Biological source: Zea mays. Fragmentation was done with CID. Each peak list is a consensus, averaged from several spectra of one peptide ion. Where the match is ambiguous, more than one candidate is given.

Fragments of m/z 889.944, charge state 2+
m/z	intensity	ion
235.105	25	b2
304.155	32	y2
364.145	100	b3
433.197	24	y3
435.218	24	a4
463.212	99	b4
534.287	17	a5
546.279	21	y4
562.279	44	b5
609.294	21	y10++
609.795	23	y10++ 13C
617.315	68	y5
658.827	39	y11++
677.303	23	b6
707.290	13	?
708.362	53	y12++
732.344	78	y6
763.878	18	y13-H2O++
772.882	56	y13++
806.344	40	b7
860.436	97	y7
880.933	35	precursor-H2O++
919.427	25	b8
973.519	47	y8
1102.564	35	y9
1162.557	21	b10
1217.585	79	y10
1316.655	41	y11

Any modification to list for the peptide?
Negative.

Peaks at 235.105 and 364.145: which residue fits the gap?
The two peaks differ by 129.040; this matches glutamate (E), residue mass 129.043.

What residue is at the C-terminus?
Arginine, symbol R.

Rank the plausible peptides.
1. SFEVVDEIKDALEER: almost certain